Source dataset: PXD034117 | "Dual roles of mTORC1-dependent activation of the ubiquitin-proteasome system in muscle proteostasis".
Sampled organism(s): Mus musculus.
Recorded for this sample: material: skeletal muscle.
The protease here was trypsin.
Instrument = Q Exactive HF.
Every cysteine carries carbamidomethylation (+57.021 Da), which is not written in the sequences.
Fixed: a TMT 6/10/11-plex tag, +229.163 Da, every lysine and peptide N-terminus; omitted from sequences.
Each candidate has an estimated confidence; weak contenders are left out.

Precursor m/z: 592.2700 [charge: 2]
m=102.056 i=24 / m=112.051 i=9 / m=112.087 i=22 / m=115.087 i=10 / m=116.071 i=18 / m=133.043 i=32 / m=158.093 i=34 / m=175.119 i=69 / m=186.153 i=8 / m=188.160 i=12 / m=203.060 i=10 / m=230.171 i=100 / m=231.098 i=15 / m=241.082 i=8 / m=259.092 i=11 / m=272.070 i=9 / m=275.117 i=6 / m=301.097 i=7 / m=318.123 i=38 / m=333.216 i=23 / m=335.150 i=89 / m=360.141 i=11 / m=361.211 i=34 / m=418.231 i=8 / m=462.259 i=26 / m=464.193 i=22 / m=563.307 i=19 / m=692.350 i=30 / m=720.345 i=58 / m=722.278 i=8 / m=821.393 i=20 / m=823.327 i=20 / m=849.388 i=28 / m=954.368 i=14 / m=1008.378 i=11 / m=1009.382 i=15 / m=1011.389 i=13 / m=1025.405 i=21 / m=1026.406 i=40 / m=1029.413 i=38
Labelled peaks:
| m/z | ion |
|---|---|
| 175.119 | y1 |
| 335.150 | y2 |
| 464.193 | y3 |
| 722.278 | y5 |
| 823.327 | y6 |
| 361.211 | b1 |
| 462.259 | b2 |
| 720.345 | b4 |
| 849.388 | b5 |
| 158.093 | y1-NH3 |
| 318.123 | y2-NH3 |
| 333.216 | a1 |
| 563.307 | a3 |
| 692.350 | a4 |
| 821.393 | a5 |
| 231.098 | int. TE |
| 241.082 | int. EE-H2O |
| 259.092 | int. EE |
| 360.141 | int. TEE |
| 102.056 | imm E |
| 112.087 | imm R-NH3 |
| 133.043 | imm C(cam) |
| 230.171 | whole tag |
Putative IDs:
- MTEEECR [0.99]
Mods: only the fixed ones
Formula: C43[13C]4H79N12[15N]O18S2
Neutral mass: 1182.525 Da
Residues the ladder does not order: none